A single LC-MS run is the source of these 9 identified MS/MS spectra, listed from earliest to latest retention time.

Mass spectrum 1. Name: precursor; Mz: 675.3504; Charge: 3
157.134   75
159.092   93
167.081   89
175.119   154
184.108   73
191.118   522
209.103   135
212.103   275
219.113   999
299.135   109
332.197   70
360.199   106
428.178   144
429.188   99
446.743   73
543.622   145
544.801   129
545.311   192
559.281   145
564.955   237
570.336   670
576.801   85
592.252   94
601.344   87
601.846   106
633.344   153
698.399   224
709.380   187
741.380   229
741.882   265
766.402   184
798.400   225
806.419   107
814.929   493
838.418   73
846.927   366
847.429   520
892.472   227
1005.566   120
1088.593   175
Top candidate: FALPNSEIM[Oxidation]IH[Carbamidomethyl]QPLGGAR
Chance of being right: 90%
Other contenders: nothing close
Interpreted peaks: 219.11 b2 | 570.34 y6 | 191.12 a2 | 847.43 y15++ M+1 | 814.93 y15-CH4SO++ | 846.93 y15++ | 212.10 int PN | 741.88 y13++ M+1 | 564.96 y15+++ | 741.38 y13++ | 892.47 y8 | 798.40 y14++ | 698.40 y7 | 709.38 y13-CH4SO++ | 766.40 y14-CH4SO++ | 1088.59 y10-CH4SO | 175.12 y1 | 633.34 y11++ | 428.18 int PNSE | 544.80 y10-CH4SO++ | 1005.57 y9 | 299.14 int PNS | 601.85 y11-CH4SO++ M+1 | 360.20 y4 | 601.34 y11-CH4SO++ | 576.80 y10++ | 446.74 y8++ | 184.11 int PN-CO | 838.42 y15-NH3++ | 332.20 b3

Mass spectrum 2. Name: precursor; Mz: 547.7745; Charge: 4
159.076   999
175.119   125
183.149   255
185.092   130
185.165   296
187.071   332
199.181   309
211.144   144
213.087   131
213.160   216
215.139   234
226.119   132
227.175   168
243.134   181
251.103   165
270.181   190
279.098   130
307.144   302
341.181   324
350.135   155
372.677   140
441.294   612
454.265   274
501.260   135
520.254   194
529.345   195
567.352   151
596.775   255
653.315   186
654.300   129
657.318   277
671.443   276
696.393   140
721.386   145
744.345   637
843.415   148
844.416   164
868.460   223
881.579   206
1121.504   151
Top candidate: DAPDKILELADYVSHNVC[Carbamidomethyl]K with an M+1 precursor
Chance of being right: 99%
Other contenders: nothing close
Interpreted peaks: 159.08 a2 | 744.35 y6 | 187.07 b2 | 341.18 int PDK | 307.14 y2 | 657.32 y5 | 454.27 int PDKI | 596.78 y10++ | 520.25 y4 | 653.32 y11++ | 844.42 y7 M+1 | 350.14 int ADY | 567.35 int PDKIL | 1121.50 y9 | 843.42 y7 | 696.39 int PDKILE | 372.68 y6++

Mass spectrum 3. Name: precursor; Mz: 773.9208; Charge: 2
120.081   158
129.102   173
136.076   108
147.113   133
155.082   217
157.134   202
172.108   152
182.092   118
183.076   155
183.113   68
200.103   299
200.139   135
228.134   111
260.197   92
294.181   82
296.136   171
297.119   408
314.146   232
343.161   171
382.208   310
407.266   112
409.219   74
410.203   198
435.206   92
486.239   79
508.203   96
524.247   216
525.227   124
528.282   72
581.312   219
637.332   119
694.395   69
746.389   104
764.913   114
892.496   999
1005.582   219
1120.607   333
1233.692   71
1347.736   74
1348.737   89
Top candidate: QANIDIPTLC[Propionamide]FLK
Chance of being right: 90%
Other contenders: nothing close
Interpreted peaks: 892.50 y7 | 297.12 b3-NH3 | 1120.61 y9 | 200.10 b2 | 314.15 b3 | 1005.58 y8 | 581.31 y4 | 524.25 b5-H2O | 410.20 b4-NH3 | 129.10 y1-H2O | 296.14 b3-H2O | 343.16 int NID | 120.08 imm(F) | 183.08 b2-NH3 | 172.11 a2 | 200.14 int NI-CO | 147.11 y1 | 525.23 b5-NH3 | 637.33 b6-H2O | 182.09 b2-H2O | 764.91 parent-H2O++ | 407.27 y3 | 228.13 int NI | 746.39 int PTLC[Propionamide]FL | 435.21 int LC[Propionamide]F | 260.20 y2 | 1348.74 y11 M+1 | 486.24 int PTLC[Propionamide] | 409.22 b4-H2O | 1347.74 y11 | 1233.69 y10 | 694.40 y5

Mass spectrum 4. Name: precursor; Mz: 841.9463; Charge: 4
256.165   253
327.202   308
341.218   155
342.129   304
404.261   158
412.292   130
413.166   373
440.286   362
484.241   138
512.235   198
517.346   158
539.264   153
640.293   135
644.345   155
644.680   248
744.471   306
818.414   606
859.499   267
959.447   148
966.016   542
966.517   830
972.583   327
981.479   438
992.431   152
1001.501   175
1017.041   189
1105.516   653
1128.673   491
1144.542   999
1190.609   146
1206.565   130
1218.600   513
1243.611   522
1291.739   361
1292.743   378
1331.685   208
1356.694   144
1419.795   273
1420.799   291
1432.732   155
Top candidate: ILQ[Deamidated]DTDRDFILTPDEAVQYGVIDQVITKR with an M+2 precursor
Chance of being right: 90%
Other contenders: nothing close
Interpreted peaks: 966.52 y17++ M+1 | 1105.52 b9 | 966.02 y17++ | 1218.60 b10 | 1128.67 y10 | 1292.74 y11 M+1 | 413.17 int PDEA | 1291.74 y11 | 972.58 y8 | 744.47 y6 | 342.13 int PDE | 1420.80 y12 M+1 | 1419.80 y12 | 859.50 y7 | 644.68 y17+++ M+1 | 1331.69 b11 | 512.24 int PDEAV | 404.26 y3 | 517.35 y4 | 644.35 y17+++ | 1432.73 b12 | 341.22 int QVI | 1190.61 a10 | 640.29 int PDEAVQ

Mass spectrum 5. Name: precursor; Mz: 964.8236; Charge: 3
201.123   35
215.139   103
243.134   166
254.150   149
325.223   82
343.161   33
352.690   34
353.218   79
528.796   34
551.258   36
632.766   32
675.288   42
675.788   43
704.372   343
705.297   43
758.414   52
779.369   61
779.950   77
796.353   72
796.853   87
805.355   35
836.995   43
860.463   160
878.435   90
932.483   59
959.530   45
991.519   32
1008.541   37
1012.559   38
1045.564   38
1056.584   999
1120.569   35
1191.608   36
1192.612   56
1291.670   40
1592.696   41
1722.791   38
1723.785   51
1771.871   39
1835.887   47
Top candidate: EILEM[Oxidation]DEDDRFISLIPVGVPAYTPR with an M+1 precursor
Chance of being right: 90%
Other contenders: nothing close
Interpreted peaks: 1056.58 y10 | 704.37 y6 | 243.13 b2 | 860.46 y8 | 254.15 int PVG | 215.14 a2 | 796.85 b13-H2O++ M+1 | 353.22 int PVGV | 796.35 b13-H2O++ | 1723.79 b14 M+1 | 1835.89 b15 | 959.53 y9 | 705.30 b11++ | 1771.87 b15-CH4SO | 1722.79 b14 | 1008.54 y18++ | 201.12 int IS | 805.36 b13++ | 352.69 y6++ | 528.80 y10++

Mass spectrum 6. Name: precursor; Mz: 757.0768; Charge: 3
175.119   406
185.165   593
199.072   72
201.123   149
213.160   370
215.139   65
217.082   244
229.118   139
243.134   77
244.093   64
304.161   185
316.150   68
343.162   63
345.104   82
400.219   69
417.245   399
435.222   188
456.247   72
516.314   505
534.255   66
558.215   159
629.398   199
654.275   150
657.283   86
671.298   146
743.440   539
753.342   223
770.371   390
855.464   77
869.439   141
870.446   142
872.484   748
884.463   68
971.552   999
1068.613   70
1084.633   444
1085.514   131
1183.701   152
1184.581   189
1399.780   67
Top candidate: VLNDDNVVSEVIVENIVLER with an M+1 precursor
Chance of being right: 99%
Other contenders: nothing close
Interpreted peaks: 971.55 y8 | 872.48 y7 | 185.17 a2 | 743.44 y6 | 516.31 y4 | 1084.63 y9 | 175.12 y1 | 417.25 y3 | 770.37 b7 | 213.16 b2 | 217.08 int SE | 753.34 b7-NH3 | 629.40 y5 | 1184.58 b11 | 304.16 y2 | 1183.70 y10 | 654.28 b6-NH3 | 201.12 int EV-CO | 671.30 b6 | 870.45 b8 M+1 | 869.44 b8 | 229.12 int EV | 1085.51 b10 | 345.10 int NDD | 855.46 y7-NH3 | 243.13 int LE | 199.07 int SE-H2O | 456.25 int IVEN | 400.22 y3-NH3 | 316.15 int VSE | 1399.78 y12 | 215.14 int LE-CO | 244.09 int EN | 343.16 int LND

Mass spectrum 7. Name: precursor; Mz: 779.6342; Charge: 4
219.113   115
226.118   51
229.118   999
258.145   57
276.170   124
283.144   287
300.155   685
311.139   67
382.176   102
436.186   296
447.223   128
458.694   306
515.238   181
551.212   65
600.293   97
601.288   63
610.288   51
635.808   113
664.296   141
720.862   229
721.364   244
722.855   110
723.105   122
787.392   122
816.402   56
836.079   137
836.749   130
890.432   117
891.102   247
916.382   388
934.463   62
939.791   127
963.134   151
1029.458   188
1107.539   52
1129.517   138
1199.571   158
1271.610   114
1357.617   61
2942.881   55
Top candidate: DLAFYFKEDIDKW[Trp->Kynurenin]GLAGLLHDIDC[Carbamidomethyl]EK
Chance of being right: 85%
Other contenders: nothing close
Interpreted peaks: 229.12 b2 | 300.16 b3 | 916.38 y7 | 458.69 y7++ | 436.19 y3 | 283.14 int FY-CO | 721.36 y13++ M+1 | 720.86 y13++ | 1029.46 y8 | 515.24 y8++ | 1199.57 y10 | 963.13 y24+++ | 664.30 y5 | 1129.52 b9 | 836.08 y21+++ | 447.22 b4 | 276.17 int FK | 890.43 y22+++ | 219.11 int AF | 635.81 y11++ | 382.18 int AFY | 600.29 y10++ | 311.14 int FY | 551.21 y4 | 1357.62 b11 | 258.15 y2-H2O | 610.29 b5

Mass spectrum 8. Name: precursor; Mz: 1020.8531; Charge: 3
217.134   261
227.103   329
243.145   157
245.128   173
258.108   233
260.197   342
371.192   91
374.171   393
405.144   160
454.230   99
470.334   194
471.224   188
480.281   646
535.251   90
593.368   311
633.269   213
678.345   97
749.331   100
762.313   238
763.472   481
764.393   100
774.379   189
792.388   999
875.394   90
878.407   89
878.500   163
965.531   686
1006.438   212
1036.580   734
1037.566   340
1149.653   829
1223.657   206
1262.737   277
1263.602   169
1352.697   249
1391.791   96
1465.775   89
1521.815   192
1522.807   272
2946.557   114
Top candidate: NKEYTGVPFPEFMQEIIASDGLIGYIK with an M+1 precursor
Chance of being right: 95%
Other contenders: nothing close
Interpreted peaks: 792.39 b7 | 1149.65 y11 | 965.53 y9 | 480.28 y4 | 763.47 y7 | 374.17 int FPE | 260.20 y2 | 227.10 int PE | 593.37 y5 | 1262.74 y12 | 217.13 int PF-CO | 762.31 int PEFMQE | 258.11 int QE | 633.27 int PEFMQ | 774.38 b7-H2O | 471.22 int PFPE | 245.13 int PF | 878.50 y8 | 243.15 b2 | 749.33 int PFPEFM | 764.39 a7 | 1391.79 y13 | 371.19 int QEI | 535.25 b4

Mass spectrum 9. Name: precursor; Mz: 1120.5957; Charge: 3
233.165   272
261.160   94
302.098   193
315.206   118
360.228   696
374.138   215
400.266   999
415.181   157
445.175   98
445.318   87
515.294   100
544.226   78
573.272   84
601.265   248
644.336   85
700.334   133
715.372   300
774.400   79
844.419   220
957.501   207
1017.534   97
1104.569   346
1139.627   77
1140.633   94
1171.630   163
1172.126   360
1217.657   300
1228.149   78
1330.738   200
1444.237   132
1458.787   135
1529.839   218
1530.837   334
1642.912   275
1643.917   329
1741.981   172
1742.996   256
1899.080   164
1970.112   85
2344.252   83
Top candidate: IVFIN[Deamidated]GEIEPEM[Oxidation]AGVVIAQLLFLEAEDPKR with an M+2 precursor
Chance of being right: 90%
Other contenders: nothing close
Interpreted peaks: 400.27 y3 | 360.23 b3 | 1172.13 y21++ M+1 | 1104.57 y9 | 1530.84 y13 M+1 | 1643.92 y14 M+1 | 1217.66 y10 | 715.37 y6 | 1642.91 y14 | 233.17 int FI-CO | 1743.00 y15 M+1 | 601.27 int PEM[Oxidation]AGV | 844.42 y7 | 1529.84 y13 | 374.14 int PEM[Oxidation] | 957.50 y8 | 1330.74 y11 | 302.10 int N[Deamidated]GE | 1741.98 y15 | 1171.63 y21++ | 415.18 int IN[Deamidated]GE | 1458.79 y12 | 515.29 y4 | 445.18 int PEM[Oxidation]A | 261.16 int FI | 644.34 y5 | 774.40 b7 | 1139.63 y21-CH4SO++

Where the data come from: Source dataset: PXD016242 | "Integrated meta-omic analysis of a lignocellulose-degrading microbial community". Experimental condition: organism: SEM1b microbial consortium (Ruminiclostridium thermocellum, Coprothermobacter proteolyticus, Methanothermobacter thermautotrophicus and others); material: cells from culture; medium: spruce cellulose medium; time: 13 h. The digest was prepared with trypsin. Note that the data were acquired on Q Exactive with HCD fragmentation.